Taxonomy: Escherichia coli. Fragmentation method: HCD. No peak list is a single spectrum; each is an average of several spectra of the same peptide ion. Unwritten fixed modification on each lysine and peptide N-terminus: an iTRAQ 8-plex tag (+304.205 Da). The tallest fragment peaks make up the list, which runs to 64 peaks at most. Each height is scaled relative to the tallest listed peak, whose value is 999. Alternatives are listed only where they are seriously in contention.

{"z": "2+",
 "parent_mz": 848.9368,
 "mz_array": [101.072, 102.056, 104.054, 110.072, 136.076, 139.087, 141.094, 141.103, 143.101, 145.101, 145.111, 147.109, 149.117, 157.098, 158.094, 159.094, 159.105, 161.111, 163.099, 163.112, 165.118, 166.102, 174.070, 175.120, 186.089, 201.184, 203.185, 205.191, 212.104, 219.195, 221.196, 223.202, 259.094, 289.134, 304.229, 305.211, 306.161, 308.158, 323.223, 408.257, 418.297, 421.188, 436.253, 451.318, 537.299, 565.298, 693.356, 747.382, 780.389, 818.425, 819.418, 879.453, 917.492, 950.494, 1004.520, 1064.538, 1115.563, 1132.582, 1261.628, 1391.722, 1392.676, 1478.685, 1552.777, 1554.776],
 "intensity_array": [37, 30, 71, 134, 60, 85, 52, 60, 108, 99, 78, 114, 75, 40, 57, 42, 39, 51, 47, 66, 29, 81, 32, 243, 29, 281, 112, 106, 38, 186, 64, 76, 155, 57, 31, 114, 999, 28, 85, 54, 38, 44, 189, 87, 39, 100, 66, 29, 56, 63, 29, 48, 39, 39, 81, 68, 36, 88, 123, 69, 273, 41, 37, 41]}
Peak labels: imm. Q (101.072), imm. E (102.056), imm. M (104.054), y1-NH3 (158.094), y1 (175.120), internal-AN (186.089), y2-NH3 (289.134), tag ion (305.211), y2 (306.161), a1 (408.257), y3 (421.188), b1 (436.253), a2 (537.299), b2 (565.298), b3 (693.356), y6 (747.382), b4 (780.389), y7 (818.425), y7 M+1 (819.418), b5 (879.453), y8 (917.492), b6 (950.494), y9 (1004.520), b7 (1064.538), y10-NH3 (1115.563), y10 (1132.582), y11 (1261.628), b10 (1391.722)
Suggested sequence: MEQSVANLVDMR
Assignment confidence: 0.99
Chemical formula: C63[13C]7H121N20[15N]O23S2
Monoisotopic mass: 1695.8591 Da
Share of listed intensity explained: 49%
Bonds covered: 10 of 11
Protein: Intermembrane phospholipid transport system ATP-binding protein MlaF (mlaF, P63386)
Protein positions: 1-12
Taxon: Escherichia coli
Order not fixed by the main ion series: L8-V9